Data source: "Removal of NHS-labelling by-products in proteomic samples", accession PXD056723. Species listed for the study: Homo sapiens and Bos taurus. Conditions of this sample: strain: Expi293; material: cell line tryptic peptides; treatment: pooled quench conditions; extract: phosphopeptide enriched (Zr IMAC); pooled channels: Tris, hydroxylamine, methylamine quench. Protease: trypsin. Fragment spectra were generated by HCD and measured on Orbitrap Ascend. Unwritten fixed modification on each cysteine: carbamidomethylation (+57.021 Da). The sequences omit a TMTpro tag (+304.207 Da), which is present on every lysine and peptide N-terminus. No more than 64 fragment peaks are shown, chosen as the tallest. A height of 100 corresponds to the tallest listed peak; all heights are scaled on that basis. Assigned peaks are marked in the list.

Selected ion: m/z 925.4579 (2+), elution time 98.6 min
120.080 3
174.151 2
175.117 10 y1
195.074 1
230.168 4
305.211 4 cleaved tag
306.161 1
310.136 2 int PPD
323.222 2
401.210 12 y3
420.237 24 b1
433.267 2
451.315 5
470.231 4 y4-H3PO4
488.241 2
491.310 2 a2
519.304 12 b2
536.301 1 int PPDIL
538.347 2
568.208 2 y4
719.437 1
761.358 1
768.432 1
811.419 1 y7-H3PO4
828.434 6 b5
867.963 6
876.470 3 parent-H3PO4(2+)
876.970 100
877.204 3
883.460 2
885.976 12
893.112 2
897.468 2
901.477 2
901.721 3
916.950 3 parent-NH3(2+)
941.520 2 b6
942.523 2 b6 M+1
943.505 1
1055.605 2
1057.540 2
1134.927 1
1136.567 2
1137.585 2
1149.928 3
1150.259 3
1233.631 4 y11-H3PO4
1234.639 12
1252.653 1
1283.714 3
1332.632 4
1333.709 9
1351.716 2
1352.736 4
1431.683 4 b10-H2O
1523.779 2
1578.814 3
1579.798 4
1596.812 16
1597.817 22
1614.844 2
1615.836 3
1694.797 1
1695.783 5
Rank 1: DVPPDILLDS(+79.97)PER (prob. 99%)
Molecular formula: C72[13C]7H130N17[15N]2O29P; Theoretical neutral mass: 1848.9195 Da; Precursor error: -9.9 ppm; Bonds covered: 7 of 12; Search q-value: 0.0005; Observed mass: 1848.901 Da